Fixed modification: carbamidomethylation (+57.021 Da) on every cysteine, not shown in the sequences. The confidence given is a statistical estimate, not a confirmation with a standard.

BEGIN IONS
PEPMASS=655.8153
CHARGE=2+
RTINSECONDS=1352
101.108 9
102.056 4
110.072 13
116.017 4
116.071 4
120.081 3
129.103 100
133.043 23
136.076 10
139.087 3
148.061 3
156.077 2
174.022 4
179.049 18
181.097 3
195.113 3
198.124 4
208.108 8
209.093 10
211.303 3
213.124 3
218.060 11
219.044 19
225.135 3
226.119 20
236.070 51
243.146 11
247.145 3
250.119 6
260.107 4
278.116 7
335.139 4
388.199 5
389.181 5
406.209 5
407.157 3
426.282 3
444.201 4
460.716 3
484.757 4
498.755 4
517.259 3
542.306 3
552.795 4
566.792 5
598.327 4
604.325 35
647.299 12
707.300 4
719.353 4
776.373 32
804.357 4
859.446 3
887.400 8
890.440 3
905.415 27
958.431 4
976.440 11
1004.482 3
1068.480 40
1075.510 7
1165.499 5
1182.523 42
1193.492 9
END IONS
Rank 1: KNYEGDGRLVC
ID confidence: very high
Modifications: only the fixed ones
Formula: C54H87N17O19S
Matched intensity: 51%
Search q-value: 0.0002
Precursor neutral mass: 1309.616 Da
Ions assigned: {"101.108": "a(1)+", "102.056": "immonium E", "133.043": "immonium C(cam)", "136.076": "immonium Y", "179.049": "y(1)+", "225.135": "b(2)-H2O+", "226.119": "b(2)-NH3+", "243.146": "b(2)+", "260.107": "y(2)-H2O+", "278.116": "y(2)+", "388.199": "b(3)-H2O+", "389.181": "b(3)-NH3+", "406.209": "b(3)+", "407.157": "internal-NYE", "426.282": "internal-GRLV", "460.716": "b(8)++", "517.259": "b(9)++", "566.792": "b(10)++", "604.325": "y(5)+", "647.299": "precursor-NH3++", "707.300": "b(6)+", "719.353": "y(6)+", "776.373": "y(7)+", "887.400": "y(8)-H2O+", "905.415": "y(8)+", "1068.480": "y(9)+", "1165.499": "y(10)-NH3+", "1182.523": "y(10)+"}
Probably mixed in: KVDCTAETAVCG [z=2] - y(2)+ 236.070, y(3)+ 335.139, b(7)+ 804.357, b(9)+ 976.440, b(10)+ 1075.510

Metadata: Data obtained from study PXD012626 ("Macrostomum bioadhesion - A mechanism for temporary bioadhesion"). organism=Macrostomum lignano. Recorded for this sample: strain: DV1; material: tail tissue; extract: deglycosylated. Protease for the digest: Lys-N. Measured on Q Exactive (HCD).